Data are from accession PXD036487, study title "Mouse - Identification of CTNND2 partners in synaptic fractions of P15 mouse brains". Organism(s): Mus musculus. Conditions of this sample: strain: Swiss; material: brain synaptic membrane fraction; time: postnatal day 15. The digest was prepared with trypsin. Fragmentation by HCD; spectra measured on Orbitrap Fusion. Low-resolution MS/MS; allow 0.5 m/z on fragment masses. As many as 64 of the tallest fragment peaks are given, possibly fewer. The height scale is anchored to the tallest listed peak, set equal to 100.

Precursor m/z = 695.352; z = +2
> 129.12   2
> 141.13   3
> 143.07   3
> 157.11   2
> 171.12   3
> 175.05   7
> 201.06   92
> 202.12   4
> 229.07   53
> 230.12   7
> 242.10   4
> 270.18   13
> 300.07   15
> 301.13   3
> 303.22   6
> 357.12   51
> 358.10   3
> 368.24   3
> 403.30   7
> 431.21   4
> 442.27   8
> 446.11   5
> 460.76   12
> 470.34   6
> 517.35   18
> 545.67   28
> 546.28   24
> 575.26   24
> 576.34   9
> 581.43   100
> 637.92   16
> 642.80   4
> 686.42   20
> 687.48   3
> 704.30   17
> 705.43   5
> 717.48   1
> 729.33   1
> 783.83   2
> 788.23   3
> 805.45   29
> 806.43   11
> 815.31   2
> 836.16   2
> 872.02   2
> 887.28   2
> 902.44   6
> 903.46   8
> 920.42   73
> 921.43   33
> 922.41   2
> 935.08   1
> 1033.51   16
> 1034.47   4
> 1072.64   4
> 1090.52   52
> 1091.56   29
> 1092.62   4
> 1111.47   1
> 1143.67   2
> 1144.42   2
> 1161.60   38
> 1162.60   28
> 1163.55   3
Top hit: DIAGLDTEGSKQR
Posterior probability: 0.99
Other candidates: n/a
Modified residues: none | Formula: C56H96N18O23 | Bonds covered: 11 of 12 | Protein's organism: Mus musculus | Stretches of unproven order: G9-S10
Ions assigned: 157.11 y1-18, 175.05 y1, 201.06 a2, 229.07 b2, 300.07 b3, 303.22 y2, 357.12 b4, 358.10 b4 isotope, 403.30 y7^2+, 431.21 y3, 442.27 a5, 460.76 y8^2+, 470.34 b5, 517.35 y9^2+, 545.67 y10^2+, 575.26 y5, 576.34 y5 isotope, 581.43 y11^2+, 637.92 y12^2+, 704.30 y6, 705.43 y6 isotope, 805.45 y7, 806.43 y7 isotope, 815.31 b8, 902.44 y8-18, 903.46 y8-17, 920.42 y8, 921.43 y8 isotope, 1033.51 y9, 1034.47 y9 isotope, 1072.64 y10-18, 1090.52 y10, 1091.56 y10 isotope, 1161.60 y11, 1162.60 y11 isotope